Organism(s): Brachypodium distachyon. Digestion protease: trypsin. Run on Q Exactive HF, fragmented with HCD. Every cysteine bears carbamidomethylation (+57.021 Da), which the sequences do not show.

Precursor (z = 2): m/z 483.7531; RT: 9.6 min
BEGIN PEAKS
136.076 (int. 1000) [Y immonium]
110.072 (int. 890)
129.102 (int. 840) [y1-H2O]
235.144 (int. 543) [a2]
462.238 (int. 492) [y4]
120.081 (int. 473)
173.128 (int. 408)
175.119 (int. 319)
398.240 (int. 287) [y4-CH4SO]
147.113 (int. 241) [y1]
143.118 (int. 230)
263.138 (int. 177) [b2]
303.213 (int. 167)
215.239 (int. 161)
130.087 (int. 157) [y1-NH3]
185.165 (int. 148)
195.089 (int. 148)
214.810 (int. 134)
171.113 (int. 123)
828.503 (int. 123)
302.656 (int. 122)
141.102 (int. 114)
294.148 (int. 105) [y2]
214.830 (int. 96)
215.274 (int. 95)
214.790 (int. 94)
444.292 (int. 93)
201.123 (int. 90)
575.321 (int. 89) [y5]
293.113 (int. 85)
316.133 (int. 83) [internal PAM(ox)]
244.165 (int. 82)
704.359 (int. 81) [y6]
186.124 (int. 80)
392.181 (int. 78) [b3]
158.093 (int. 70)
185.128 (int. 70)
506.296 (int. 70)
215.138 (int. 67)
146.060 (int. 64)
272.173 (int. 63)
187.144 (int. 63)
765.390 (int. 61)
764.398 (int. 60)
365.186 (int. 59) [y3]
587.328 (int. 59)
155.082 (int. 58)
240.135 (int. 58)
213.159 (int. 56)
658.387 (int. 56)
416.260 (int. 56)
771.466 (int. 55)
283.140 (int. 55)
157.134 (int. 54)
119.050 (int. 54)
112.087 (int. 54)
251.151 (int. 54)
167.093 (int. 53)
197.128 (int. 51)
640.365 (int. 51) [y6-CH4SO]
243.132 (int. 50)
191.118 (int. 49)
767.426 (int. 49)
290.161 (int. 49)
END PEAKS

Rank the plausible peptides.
{"VYEIPAM(ox)K": "99%"}

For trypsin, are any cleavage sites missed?
No missed sites.